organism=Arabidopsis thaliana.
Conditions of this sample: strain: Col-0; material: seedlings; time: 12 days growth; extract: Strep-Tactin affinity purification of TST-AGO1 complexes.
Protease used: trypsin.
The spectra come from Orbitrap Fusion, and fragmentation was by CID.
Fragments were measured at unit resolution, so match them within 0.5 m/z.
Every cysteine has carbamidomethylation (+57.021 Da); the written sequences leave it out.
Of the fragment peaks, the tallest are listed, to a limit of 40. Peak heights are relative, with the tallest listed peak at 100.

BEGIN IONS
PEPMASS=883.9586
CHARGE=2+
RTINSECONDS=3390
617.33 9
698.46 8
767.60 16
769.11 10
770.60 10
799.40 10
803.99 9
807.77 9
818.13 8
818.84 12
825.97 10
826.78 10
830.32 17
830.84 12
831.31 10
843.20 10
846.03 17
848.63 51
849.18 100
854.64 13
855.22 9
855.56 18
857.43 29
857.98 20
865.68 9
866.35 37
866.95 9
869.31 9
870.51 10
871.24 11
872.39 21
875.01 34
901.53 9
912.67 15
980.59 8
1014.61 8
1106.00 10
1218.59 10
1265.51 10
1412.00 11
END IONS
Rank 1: GYKEAGFLNAVDEVVR
Estimated confidence: 0.90
PTMs: none
Formula: C79H123N21O25
Calculated mass: 1765.8999 Da
Mass error: +1.6 ppm
Intensity explained: 22%
Bonds covered: 7 of 15
Order taken from the database: Y2-A5, G6-F7, A10-V11, E13-R16
Peaks accounted for: 617.33 y5, 855.56 y15²⁺, 866.35 b8, 875.01 precursor-H2O²⁺, 901.53 y8, 980.59 b9, 1014.61 y9, 1218.59 y11, 1265.51 b12